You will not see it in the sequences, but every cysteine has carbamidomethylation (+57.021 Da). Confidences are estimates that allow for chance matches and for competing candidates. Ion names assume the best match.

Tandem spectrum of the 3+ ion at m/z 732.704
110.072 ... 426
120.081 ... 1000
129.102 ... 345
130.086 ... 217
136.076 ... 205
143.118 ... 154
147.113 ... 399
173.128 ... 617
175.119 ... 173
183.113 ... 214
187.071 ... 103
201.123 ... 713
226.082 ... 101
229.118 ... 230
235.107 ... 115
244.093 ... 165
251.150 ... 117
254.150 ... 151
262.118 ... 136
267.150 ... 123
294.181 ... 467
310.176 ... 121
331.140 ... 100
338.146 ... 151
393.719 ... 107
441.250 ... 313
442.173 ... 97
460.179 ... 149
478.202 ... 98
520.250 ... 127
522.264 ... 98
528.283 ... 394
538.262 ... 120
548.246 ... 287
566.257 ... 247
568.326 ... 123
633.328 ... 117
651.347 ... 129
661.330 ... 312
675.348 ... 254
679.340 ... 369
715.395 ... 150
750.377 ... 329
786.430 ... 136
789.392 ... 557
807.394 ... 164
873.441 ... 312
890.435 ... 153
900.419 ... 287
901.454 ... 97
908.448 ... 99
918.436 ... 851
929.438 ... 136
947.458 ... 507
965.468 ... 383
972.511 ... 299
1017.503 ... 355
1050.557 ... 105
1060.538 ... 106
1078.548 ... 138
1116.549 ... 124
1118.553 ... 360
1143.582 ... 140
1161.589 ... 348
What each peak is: 147.113 y(1)+ +K | 294.181 y(2)+ +F | 441.250 y(3)+ +F | 528.283 y(4)+ +S | 675.348 y(5)+ +F | 789.392 y(6)+ +N | 918.436 y(7)+ +E | 1017.503 y(8)+ +V | 1118.553 y(9)+ +T | 229.118 b(2)+ +EV | 566.257 b(5)+ +AEH | 679.340 b(6)+ +L | 750.377 b(7)+ +A | 807.394 b(8)+ +G | 908.448 b(9)+ +T | 965.468 b(10)+ +G | 1078.548 b(11)+ +L | 129.102 y(1)-H2O+ | 130.086 y(1)-NH3+ | 900.419 y(7)-H2O+ | 548.246 b(5)-H2O+ | 661.330 b(6)-H2O+ | 890.435 b(9)-H2O+ | 947.458 b(10)-H2O+ | 1060.538 b(11)-H2O+ | 1161.589 b(12)-H2O+ | 201.123 a(2)+ | 538.262 a(5)+ | 651.347 a(6)+ | 1050.557 a(11)+ | 226.082 internal EN-H2O | 235.107 internal FS | 244.093 internal EN | 251.150 internal HL | 262.118 internal NF | 338.146 internal AEH | 110.072 imm. H | 120.081 imm. F
Ranking:
1. EVAEHLAGTGLTVENFSFFK [0.99]
Modified residues: none
Calculated monoisotopic mass: 2195.0899 Da
Intensity explained: 73%
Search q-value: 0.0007
Order not fixed by the main ion series: E1-V2, A3-H5

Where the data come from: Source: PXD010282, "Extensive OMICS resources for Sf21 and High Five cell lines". Species in the dataset: Spodoptera frugiperda and Trichoplusia ni. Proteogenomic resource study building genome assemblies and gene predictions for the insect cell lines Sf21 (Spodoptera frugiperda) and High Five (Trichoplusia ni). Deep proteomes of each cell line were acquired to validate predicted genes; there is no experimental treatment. The sample: strain: Sf21; material: cells; extract: tryptic peptides, high pH reversed-phase prefractionated; method: MaxQuant Andromeda peak list, HCD FTMS. Digestion: trypsin. Processing: isotope clusters collapsed and converted to charge 1; other peaks left as measured.